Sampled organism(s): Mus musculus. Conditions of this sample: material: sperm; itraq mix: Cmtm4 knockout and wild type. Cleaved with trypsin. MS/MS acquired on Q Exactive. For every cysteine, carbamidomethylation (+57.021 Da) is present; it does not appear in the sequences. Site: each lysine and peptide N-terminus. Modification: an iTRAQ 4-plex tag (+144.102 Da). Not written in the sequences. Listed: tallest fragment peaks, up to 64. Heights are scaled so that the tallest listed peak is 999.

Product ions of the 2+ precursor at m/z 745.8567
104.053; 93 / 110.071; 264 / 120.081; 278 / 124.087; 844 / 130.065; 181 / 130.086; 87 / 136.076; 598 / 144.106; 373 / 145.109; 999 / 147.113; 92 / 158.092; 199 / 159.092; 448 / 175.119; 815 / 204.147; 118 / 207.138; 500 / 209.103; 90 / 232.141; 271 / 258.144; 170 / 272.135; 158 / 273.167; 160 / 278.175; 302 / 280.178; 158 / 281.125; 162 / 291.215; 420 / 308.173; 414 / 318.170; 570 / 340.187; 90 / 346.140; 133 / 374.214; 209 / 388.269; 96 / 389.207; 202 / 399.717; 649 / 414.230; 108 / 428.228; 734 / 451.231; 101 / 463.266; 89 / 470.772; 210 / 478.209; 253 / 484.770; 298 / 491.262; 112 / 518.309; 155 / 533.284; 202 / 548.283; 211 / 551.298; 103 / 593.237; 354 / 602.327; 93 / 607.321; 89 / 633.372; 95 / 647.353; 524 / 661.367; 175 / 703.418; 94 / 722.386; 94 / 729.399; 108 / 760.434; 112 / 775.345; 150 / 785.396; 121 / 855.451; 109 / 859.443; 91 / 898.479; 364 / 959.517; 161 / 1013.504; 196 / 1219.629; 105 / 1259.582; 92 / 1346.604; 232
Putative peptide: SMDDLSFYVNR
Assignment confidence: confident, 99%
Mods: only the fixed ones; Elemental formula: C62[13C]3H99N16[15N]O21S; Explained intensity: 33%; Protein: A-kinase anchor protein 4 (Akap4, Q60662); Position in protein: 213-223; Taxon: Mus musculus; Termini: one end was not made by the enzyme; Residues whose order the peaks leave open: M2-D3, S6-F7, Y8-N10
Identified fragments:
y1 175.119
y4 551.298
y6 785.396
y7 898.479
y8 1013.504
y10 1259.582
b1 232.141
b3 478.209
b4 593.237
y1-NH3 158.092
y2-NH3 272.135
y4-H2O 533.284
b6-H2O 775.345
a1 204.147
M immonium 104.053
F immonium 120.081
Y immonium 136.076
whole tag 145.109